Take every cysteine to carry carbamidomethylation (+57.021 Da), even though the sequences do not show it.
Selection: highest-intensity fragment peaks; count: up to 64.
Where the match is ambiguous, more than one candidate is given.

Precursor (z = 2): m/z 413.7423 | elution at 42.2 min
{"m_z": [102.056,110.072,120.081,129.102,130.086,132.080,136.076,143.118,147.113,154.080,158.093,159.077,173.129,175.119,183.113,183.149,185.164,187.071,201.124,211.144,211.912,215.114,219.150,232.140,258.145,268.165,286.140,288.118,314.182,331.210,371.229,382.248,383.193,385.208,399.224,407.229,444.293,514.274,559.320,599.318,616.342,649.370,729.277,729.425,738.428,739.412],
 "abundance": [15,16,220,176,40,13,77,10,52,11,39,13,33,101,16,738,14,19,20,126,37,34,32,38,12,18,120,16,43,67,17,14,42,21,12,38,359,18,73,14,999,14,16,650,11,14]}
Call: PLGDIVGR (confidence 0.99)
PTMs: none
Monoisotopic mass: 825.4709 Da
Matched intensity: 78%
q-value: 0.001
Protein match: Exosporium cysteine rich protein (CdeC, Q18AS2)
Observed mass: 825.470 Da
Peptide ends: one end was not made by the enzyme
Order not shown by the fragments: none
Marked peaks: 158.093 (y1-NH3), 175.119 (y1), 183.149 (a2), 211.144 (b2), 215.114 (y2-NH3), 232.140 (y2), 268.165 (b3), 286.140 (internal LGD), 314.182 (y3-NH3), 331.210 (y3), 383.193 (b4), 385.208 (internal GDIV), 399.224 (internal LGDI), 444.293 (y4), 559.320 (y5), 599.318 (y6-NH3), 616.342 (y6), 729.425 (y7)

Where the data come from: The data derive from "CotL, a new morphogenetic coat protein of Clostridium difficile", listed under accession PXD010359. Sample origin: Clostridioides difficile 630. Sample conditions: strain: 630; material: spores; extract: total spore proteins, urea 8 M. The protease used was trypsin. Instrument used: Q Exactive HF. Fragmentation used: HCD.